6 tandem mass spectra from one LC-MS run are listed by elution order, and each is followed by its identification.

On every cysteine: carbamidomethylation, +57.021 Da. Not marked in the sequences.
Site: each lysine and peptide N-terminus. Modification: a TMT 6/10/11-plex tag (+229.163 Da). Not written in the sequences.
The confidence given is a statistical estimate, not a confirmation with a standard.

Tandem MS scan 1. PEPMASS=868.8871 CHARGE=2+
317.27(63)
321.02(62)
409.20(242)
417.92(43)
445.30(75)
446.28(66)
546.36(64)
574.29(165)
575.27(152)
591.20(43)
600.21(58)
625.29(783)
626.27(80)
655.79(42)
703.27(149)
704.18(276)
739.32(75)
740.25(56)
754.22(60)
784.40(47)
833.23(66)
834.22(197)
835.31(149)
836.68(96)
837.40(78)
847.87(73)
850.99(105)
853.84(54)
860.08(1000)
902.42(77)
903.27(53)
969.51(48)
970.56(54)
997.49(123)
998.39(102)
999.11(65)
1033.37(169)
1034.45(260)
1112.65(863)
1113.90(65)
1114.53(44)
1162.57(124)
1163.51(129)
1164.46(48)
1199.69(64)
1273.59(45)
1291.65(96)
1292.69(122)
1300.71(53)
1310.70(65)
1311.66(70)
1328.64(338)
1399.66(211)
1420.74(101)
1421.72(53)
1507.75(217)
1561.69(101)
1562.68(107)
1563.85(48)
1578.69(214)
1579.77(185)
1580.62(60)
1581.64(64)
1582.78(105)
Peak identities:
m/z 860.08: precursor-H2O 2+
m/z 1112.65: b(7)
m/z 625.29: y(5)
m/z 1328.64: b(9)
m/z 1034.45: y(8)
m/z 409.20: y(3)
m/z 1399.66: b(10)
m/z 574.29: b(3)
m/z 703.27: b(4)
m/z 1163.51: y(9)
m/z 997.49: b(6)
m/z 1292.69: y(10)
m/z 1562.68: b(11)
m/z 1420.74: y(11)
m/z 626.27: y(5) 13C
m/z 445.30: b(2)
m/z 1311.66: b(9)-NH3
m/z 1310.70: b(9)-H2O
m/z 546.36: a(3)
m/z 317.27: b(1)
m/z 1421.72: y(11) 13C
m/z 1164.46: y(9) 13C
m/z 1563.85: b(11) 13C
m/z 969.51: a(6)
Ranking:
- SQEEMYN(deam)SEAYR: 0.90
- SQ(deam)EEMYNSEAYR: 0.05

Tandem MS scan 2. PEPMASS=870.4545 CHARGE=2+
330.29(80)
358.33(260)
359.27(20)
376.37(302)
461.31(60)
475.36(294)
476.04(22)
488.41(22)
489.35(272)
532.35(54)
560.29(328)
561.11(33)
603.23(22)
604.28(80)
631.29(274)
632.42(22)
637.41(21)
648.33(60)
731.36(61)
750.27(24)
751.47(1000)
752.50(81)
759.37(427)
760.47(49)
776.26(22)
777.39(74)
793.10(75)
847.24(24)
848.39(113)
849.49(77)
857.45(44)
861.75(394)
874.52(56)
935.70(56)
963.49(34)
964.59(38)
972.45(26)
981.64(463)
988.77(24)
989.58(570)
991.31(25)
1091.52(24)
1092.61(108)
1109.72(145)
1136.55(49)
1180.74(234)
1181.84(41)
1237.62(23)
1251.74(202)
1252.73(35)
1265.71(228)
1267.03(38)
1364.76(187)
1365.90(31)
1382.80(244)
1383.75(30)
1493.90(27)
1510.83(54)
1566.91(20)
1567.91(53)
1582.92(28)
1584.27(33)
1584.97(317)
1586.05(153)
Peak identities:
m/z 751.47: y(4)
m/z 989.58: b(7)
m/z 981.64: y(6)
m/z 759.37: b(5)
m/z 861.75: precursor-H2O 2+
m/z 560.29: b(3)
m/z 376.37: y(1)
m/z 475.36: y(2)
m/z 631.29: b(4)
m/z 489.35: b(2)
m/z 358.33: b(1)
m/z 1382.80: y(10)
m/z 1180.74: y(8)
m/z 1265.71: b(9)
m/z 1251.74: y(9)
m/z 1364.76: b(10)
m/z 1109.72: y(7)
m/z 1092.61: y(7)-NH3
m/z 752.50: y(4) 13C
m/z 330.29: a(1)
m/z 461.31: a(2)
m/z 874.52: b(6)
m/z 532.35: a(3)
m/z 1136.55: b(8)
m/z 760.47: b(5) 13C
m/z 857.45: b(6)-NH3
m/z 1181.84: y(8) 13C
m/z 964.59: y(6)-NH3
m/z 1252.73: y(9) 13C
m/z 561.11: b(3) 13C
m/z 1365.90: b(10) 13C
m/z 1383.75: y(10) 13C
m/z 972.45: b(7)-NH3
m/z 1237.62: a(9)
m/z 632.42: b(4) 13C
Ranking:
- QMAAQN(deam)DFEVK: 0.95

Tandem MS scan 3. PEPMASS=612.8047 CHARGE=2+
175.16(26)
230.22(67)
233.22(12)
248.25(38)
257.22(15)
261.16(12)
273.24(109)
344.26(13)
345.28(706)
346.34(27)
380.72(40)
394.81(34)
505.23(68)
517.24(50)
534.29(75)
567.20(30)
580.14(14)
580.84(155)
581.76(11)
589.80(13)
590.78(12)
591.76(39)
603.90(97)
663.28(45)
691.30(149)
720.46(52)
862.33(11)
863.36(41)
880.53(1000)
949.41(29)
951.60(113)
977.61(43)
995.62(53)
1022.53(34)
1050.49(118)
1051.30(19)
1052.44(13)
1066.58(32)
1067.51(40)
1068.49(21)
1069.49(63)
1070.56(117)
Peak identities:
m/z 880.53: y(6)
m/z 345.28: b(1)
m/z 691.30: b(3)
m/z 1050.49: b(6)
m/z 951.60: b(5)
m/z 603.90: precursor-H2O 2+
m/z 534.29: y(4)
m/z 505.23: b(2)
m/z 720.46: y(5)
m/z 517.24: y(4)-NH3
m/z 663.28: a(3)
m/z 863.36: y(6)-NH3
m/z 1022.53: a(6)
m/z 175.16: y(1)
m/z 1051.30: b(6) 13C
m/z 257.22: y(2)-NH3
Ranking:
- N(deam)CWPYVR: 0.99

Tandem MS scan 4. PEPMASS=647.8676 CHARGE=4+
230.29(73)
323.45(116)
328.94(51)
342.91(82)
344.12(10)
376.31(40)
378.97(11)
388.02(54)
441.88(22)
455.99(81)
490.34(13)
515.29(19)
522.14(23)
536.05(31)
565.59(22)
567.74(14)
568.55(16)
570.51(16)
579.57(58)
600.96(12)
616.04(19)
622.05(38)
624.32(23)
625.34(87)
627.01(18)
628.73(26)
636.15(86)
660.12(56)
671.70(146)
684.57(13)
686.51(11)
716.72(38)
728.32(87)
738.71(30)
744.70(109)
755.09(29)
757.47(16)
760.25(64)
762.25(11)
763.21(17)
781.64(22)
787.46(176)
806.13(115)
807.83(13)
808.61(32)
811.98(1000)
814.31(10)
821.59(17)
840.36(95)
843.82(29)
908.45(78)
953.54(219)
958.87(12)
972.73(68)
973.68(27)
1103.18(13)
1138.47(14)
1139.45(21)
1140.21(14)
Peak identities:
m/z 671.70: b(8) 2+
m/z 323.45: y(3) 2+
m/z 840.36: y(12) 2+
m/z 728.32: b(9) 2+
m/z 636.15: b(7) 2+
m/z 342.91: b(2) 2+
m/z 455.99: b(4) 2+
m/z 972.73: b(13) 2+
m/z 760.25: y(11) 2+
m/z 579.57: b(6) 2+
m/z 660.12: y(9) 2+
m/z 388.02: y(4) 2+
m/z 376.31: y(1)
m/z 716.72: y(10) 2+
m/z 536.05: b(5) 2+
m/z 624.32: y(8) 2+
m/z 781.64: b(3)
Ranking:
- PKPECSLAICAEELRK: 0.99

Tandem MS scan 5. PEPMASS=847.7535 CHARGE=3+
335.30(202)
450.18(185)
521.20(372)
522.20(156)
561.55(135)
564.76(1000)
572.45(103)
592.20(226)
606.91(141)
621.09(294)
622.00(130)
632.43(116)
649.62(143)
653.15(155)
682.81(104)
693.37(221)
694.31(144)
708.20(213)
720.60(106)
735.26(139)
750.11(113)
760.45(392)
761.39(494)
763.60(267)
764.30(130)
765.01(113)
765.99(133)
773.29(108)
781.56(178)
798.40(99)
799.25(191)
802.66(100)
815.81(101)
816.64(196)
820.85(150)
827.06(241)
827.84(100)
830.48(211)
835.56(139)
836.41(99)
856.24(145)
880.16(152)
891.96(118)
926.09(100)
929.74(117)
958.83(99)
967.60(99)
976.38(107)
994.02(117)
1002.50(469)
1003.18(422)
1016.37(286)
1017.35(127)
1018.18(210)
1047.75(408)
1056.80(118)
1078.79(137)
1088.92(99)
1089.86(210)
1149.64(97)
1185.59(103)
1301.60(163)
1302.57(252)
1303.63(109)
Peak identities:
m/z 1002.50: b(17)-H2O 2+
m/z 760.45: b(5)
m/z 521.20: y(4)
m/z 621.09: b(10) 2+
m/z 1016.37: y(8)
m/z 763.60: b(13) 2+
m/z 592.20: y(5)
m/z 693.37: y(6)
m/z 335.30: y(2)
m/z 450.18: y(3)
m/z 1301.60: y(11)
m/z 522.20: y(4) 13C
m/z 856.24: y(7)
m/z 649.62: b(11) 2+
m/z 1017.35: y(8) 13C
m/z 632.43: b(4)
Ranking:
- FIAAQPAQALGDICYTAAN(deam)CR: 0.98

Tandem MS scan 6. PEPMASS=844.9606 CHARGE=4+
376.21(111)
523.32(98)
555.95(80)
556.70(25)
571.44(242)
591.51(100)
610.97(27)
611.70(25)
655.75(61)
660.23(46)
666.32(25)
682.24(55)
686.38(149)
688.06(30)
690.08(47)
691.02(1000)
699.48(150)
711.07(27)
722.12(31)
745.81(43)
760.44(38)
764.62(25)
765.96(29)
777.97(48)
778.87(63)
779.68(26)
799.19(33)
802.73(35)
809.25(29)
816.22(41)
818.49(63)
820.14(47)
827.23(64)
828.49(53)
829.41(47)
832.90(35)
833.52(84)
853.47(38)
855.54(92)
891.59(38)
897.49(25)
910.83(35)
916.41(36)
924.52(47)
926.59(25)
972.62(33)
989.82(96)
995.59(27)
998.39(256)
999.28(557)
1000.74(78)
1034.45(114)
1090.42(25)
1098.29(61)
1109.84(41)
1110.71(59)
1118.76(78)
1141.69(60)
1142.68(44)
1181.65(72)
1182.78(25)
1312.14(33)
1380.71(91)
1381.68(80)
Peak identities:
m/z 691.02: b(11) 2+
m/z 998.39: y(16) 2+
m/z 571.44: y(8) 2+
m/z 699.48: b(4)
m/z 686.38: y(3)
m/z 1034.45: y(17) 2+
m/z 376.21: y(1)
m/z 591.51: b(9) 2+
m/z 523.32: y(2)
m/z 989.82: y(16)-H2O 2+ or y(16)-NH3 2+
m/z 1380.71: b(11)
m/z 1381.68: b(11) 13C
m/z 555.95: b(8) 2+
m/z 1181.65: b(9)
m/z 1098.29: y(18) 2+
m/z 1141.69: y(8)
m/z 1110.71: b(8)
m/z 924.52: b(7)
m/z 1142.68: y(8) 13C
m/z 916.41: y(5)
m/z 1182.78: b(9) 13C
Ranking:
- QIEVPAGWAQAPLETPVFAPGATEYFK as its M+1 isotope: 0.98

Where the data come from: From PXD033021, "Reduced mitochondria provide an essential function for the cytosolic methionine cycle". Sample: Paratrimastix pyriformis. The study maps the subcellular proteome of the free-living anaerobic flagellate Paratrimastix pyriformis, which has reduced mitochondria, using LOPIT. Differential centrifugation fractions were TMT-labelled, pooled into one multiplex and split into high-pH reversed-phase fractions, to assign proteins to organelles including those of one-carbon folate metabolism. The sample: material: cells; tmt channels: differential centrifugation subcellular fractions (LOPIT). Digest: trypsin. Which instrument and fragmentation? Orbitrap Fusion and CID. Fragment tolerance: 0.5 m/z.